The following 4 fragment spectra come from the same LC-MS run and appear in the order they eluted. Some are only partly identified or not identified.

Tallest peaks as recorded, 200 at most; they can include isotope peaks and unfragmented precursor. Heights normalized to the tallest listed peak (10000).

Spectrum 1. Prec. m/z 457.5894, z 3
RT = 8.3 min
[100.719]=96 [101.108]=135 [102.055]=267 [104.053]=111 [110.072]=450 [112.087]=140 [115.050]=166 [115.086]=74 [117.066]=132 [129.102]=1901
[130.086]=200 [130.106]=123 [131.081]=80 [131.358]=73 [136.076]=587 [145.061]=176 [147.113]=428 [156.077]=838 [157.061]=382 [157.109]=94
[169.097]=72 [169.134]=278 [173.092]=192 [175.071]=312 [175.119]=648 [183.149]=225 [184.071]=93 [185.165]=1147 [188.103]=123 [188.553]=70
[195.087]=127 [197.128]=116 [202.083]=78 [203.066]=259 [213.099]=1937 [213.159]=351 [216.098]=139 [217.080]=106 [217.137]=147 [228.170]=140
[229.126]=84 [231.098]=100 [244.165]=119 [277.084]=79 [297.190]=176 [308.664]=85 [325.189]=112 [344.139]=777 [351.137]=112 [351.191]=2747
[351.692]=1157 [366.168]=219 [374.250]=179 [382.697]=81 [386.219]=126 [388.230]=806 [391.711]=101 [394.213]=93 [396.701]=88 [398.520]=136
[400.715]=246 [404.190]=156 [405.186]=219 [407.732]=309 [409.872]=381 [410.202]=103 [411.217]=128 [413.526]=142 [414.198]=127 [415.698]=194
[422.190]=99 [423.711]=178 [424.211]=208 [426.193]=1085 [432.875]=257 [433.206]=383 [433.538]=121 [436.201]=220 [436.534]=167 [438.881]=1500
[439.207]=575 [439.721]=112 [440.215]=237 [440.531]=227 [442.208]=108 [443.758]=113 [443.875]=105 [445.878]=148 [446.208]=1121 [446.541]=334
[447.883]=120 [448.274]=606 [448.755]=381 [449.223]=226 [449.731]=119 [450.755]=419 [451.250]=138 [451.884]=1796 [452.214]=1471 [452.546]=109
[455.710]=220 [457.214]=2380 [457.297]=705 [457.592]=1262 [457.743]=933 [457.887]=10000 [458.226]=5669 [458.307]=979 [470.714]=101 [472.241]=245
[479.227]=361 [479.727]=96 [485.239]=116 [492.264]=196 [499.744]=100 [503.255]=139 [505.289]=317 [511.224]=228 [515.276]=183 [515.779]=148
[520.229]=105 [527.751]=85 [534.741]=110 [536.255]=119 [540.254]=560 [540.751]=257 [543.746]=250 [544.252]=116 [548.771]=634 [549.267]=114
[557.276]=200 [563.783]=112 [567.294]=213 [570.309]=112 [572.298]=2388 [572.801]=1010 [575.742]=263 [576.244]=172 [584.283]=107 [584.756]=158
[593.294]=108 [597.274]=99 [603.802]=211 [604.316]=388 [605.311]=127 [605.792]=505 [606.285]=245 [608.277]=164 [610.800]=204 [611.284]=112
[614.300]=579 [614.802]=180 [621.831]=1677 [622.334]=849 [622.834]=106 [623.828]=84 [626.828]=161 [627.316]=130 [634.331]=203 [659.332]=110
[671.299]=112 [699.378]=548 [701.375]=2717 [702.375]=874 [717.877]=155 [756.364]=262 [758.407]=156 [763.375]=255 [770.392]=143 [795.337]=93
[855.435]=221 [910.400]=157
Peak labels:
a1	101.108
Imm-E	102.055
Imm-R-NH3	112.087
y1-H2O	157.109
y1	175.119
b2	228.170
b3-NH3	325.189
y4	388.230
y8++	394.213
y9++	450.755
prec+++	457.592
b9++	492.264
y5	503.255
y10++	515.276
y10++ isotope	515.779
y11-NH3++	563.783
b11++	570.309
y11++	572.298
y11++ isotope	572.801
y12++	621.831
y12++ isotope	622.334
y12++ 2nd isotope	622.834
y8-NH3	770.392
Sequences that fit: {"KVNEIAGRN(deam)GVGR": "confident, 98%"}
Precursor mass error: +2.7 ppm; Backbone bonds with an ion: 9 of 12; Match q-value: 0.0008; Measured neutral mass: 1369.746 Da; Residues the ladder does not order: A6-R8, G10-V11

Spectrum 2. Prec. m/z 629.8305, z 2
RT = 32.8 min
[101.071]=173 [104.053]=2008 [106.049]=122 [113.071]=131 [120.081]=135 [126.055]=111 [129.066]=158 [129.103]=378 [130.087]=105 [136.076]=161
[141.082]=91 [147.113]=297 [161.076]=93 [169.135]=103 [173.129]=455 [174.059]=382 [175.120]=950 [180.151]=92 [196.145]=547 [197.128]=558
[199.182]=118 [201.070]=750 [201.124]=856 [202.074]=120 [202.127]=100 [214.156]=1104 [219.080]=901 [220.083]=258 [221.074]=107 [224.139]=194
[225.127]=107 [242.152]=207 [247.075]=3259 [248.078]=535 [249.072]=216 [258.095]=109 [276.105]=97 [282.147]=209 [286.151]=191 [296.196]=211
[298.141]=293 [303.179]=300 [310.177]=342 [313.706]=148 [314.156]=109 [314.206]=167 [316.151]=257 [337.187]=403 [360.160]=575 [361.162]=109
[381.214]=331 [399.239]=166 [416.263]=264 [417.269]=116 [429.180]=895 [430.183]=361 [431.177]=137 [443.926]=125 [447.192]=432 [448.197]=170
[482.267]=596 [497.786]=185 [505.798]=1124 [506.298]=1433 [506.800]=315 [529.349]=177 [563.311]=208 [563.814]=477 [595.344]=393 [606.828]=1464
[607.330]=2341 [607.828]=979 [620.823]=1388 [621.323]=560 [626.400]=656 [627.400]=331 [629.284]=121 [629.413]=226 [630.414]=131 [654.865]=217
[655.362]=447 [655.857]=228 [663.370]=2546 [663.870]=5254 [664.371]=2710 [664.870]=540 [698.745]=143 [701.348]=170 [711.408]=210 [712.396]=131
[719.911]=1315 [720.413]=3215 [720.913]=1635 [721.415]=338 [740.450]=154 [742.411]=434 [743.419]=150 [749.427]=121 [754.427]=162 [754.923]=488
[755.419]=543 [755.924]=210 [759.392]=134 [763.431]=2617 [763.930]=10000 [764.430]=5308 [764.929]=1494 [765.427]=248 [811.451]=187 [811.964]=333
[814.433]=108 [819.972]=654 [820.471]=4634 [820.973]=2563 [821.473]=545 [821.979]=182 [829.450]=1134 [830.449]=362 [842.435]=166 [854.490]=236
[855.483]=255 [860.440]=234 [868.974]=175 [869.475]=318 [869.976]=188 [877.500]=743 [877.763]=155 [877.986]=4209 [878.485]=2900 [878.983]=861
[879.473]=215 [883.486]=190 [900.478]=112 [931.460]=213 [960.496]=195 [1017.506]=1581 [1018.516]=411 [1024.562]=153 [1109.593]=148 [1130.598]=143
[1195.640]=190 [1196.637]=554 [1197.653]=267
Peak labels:
a1	101.071
Imm-M	104.053
Imm-F	120.081
y1-H2O	129.103
y1-NH3	130.087
Imm-Y	136.076
y1	147.113
a2	214.156
b2-H2O	224.139
b2-NH3	225.127
b2	242.152
b3-NH3	282.147
y2	310.177
y3	381.214
y4	482.267
y5	595.344
prec-H2O++	620.823
prec-H2O++ isotope	621.323
y6	742.411
y6 isotope	743.419
b7-H2O	759.392
y7-H2O	811.451
y7	829.450
y7 isotope	830.449
b8-H2O	860.440
b9-H2O	931.460
y8	960.496
y9	1017.506
y9 isotope	1018.516
y10	1130.598
Sequences that fit: {"QIGMSFITAYK": "confident, 99%"}
Precursor mass error: +2.9 ppm; Backbone bonds with an ion: 10 of 10; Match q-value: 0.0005; Measured neutral mass: 1257.646 Da; Termini: one end was not made by the enzyme; Residues the ladder does not order: none

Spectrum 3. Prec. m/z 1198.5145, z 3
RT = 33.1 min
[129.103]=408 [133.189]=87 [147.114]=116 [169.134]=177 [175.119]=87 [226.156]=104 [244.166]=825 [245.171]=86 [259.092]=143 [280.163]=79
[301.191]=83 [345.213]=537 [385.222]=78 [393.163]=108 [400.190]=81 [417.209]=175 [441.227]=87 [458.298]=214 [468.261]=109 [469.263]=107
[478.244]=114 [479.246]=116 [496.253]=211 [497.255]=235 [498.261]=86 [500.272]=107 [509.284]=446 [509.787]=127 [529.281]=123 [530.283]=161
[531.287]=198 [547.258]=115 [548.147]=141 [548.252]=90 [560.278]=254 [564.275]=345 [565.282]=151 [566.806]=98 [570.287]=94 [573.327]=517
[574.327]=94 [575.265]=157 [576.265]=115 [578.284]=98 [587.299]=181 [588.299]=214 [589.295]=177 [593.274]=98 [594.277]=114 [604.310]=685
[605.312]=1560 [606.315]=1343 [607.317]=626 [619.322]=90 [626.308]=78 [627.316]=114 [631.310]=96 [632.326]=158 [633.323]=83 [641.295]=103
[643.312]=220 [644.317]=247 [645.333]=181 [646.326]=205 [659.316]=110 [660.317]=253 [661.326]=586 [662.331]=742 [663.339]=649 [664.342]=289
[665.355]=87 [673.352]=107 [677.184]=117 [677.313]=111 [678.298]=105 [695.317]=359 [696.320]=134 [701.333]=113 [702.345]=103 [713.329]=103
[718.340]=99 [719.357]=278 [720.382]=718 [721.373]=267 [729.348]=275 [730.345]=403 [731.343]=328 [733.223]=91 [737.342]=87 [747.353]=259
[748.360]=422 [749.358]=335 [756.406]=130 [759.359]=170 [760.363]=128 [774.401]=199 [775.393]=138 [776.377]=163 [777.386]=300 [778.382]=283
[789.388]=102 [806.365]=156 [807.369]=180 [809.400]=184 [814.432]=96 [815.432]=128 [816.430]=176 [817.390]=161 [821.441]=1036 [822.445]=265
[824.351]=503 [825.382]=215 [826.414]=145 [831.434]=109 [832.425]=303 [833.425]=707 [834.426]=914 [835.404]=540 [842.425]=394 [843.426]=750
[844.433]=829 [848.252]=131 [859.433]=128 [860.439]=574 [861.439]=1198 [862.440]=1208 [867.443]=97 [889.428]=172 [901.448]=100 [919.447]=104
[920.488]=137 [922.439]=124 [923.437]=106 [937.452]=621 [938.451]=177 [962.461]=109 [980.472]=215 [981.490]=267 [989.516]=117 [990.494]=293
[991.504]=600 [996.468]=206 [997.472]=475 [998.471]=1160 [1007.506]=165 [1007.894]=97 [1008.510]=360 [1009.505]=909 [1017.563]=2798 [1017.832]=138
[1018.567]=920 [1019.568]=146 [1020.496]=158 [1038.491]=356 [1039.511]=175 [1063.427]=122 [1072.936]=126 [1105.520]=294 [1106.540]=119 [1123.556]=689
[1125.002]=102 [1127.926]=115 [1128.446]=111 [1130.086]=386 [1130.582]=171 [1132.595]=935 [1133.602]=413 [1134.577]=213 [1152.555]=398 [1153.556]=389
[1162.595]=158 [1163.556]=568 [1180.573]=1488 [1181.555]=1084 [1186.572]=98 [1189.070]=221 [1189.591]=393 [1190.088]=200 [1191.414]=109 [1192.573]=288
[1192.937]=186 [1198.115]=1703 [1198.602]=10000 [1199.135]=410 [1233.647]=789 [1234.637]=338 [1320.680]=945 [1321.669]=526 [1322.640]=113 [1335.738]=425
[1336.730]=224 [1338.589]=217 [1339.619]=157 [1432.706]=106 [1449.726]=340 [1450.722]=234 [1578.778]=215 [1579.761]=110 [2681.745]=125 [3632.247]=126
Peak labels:
y1-H2O	129.103
y1	147.114
y2-H2O	226.156
y2	244.166
y2 isotope	245.171
y3	345.213
int. NFM	393.163
b4-NH3	400.190
b4	417.209
y4	458.298
y9-H2O++	500.272
y9++	509.284
y9++ isotope	509.787
b5-NH3	547.258
b5	564.275
b5 isotope	565.282
y10++	566.806
y5	573.327
y5 isotope	574.327
int. PVTFDI	673.352
b6-H2O	677.313
b6-NH3	678.298
b6	695.317
b6 isotope	696.320
b13++	713.329
y6	720.382
b7-H2O	806.365
b7-H2O isotope	807.369
y7	821.441
y7 isotope	822.445
b7	824.351
b8-H2O	919.447
b8	937.452
b8 isotope	938.451
b18++	1007.894
y9	1017.563
y9 isotope	1018.567
y9 2nd isotope	1019.568
b9-H2O	1020.496
b9	1038.491
b19-H2O++	1063.427
b20-H2O++	1127.926
b20-NH3++	1128.446
y10	1132.595
y10 isotope	1133.602
b10	1152.555
b10 isotope	1153.556
y11	1233.647
y12	1320.680
b12	1338.589
y13-NH3	1432.706
y13	1449.726
y13 isotope	1450.722
y14	1578.778
Sequences that fit: {"SSKNFMELTNGESDDDDEEESTDPVTFDITPK selected as M+1": "likely, 70%", "SSKNFMELTN(deam)GESDDDDEEESTDPVTFDITPK": "unlikely, 30%"}
The extra dalton could be deamidation or an isotope peak.
Measured neutral mass: 3592.522 Da (M+1 peak)

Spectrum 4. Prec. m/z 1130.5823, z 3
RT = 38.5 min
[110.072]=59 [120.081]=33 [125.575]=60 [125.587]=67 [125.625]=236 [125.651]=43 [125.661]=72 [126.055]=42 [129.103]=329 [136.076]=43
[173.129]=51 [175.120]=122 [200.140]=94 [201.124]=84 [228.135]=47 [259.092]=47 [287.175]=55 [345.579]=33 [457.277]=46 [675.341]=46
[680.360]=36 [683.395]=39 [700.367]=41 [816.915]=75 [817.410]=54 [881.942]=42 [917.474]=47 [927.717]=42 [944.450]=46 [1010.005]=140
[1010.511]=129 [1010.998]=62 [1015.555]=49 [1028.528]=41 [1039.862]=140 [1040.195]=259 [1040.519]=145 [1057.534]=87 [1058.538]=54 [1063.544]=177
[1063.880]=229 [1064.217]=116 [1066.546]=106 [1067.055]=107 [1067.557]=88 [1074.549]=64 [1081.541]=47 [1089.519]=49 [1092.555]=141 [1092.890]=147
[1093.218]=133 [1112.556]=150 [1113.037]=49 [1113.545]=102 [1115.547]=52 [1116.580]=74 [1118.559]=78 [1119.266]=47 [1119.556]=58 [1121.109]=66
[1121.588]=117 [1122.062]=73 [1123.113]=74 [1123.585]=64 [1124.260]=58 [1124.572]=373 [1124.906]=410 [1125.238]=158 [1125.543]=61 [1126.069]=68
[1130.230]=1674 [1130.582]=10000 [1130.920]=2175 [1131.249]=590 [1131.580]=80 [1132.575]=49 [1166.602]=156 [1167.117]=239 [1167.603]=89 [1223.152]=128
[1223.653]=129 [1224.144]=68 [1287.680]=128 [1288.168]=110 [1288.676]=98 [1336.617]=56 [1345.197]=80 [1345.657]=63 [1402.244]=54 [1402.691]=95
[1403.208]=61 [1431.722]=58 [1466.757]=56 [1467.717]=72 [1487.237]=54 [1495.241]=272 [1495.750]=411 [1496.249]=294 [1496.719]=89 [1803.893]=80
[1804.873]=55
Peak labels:
Imm-H	110.072
Imm-F	120.081
Imm-Y	136.076
a2	173.129
y1	175.120
b2	201.124
int. SAK	287.175
b5	457.277
b7	700.367
y13++	816.915
y13++ isotope	817.410
b9	944.450
y17++	1010.005
y17++ isotope	1010.511
y27+++	1039.862
y27+++ isotope	1040.195
b10	1057.534
b10 isotope	1058.538
y28+++	1063.544
y28+++ isotope	1063.880
y28+++ 2nd isotope	1064.217
y18++	1066.546
y18++ isotope	1067.055
y18++ 2nd isotope	1067.557
y29+++	1092.555
y29+++ isotope	1092.890
y29+++ 2nd isotope	1093.218
b21++	1118.559
y19++	1123.113
prec-H2O+++	1124.260
prec-NH3+++	1124.572
prec-NH3+++ isotope	1124.906
prec-NH3+++ 2nd isotope	1125.238
y20++	1166.602
y21++	1223.152
y21++ isotope	1223.653
y21++ 2nd isotope	1224.144
y22++	1287.680
y23++	1345.197
b26-H2O++	1431.722
y25++	1466.757
y26++	1495.241
y26++ isotope	1495.750
y26++ 2nd isotope	1496.249
Sequences that fit: {"ISAKGENDEISIIGSIEHNEVVFREINGYR selected as M+1": "probable, 90%"}
Backbone bonds with an ion: 15 of 29; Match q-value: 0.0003; Measured neutral mass: 3388.725 Da (M+1 peak); Residues the ladder does not order: E6-N7, G14-E17, H18-V21, V22-Y29

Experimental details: Species in the dataset: Nitratidesulfovibrio vulgaris str. Hildenborough and Methanococcus maripaludis S2. The sample: treatment: monoculture; material: whole cells; medium: CCMA medium, anaerobic, 37 °C; time: stationary phase. The peptides result from digestion with trypsin. These are HCD spectra acquired on Orbitrap Exploris 480.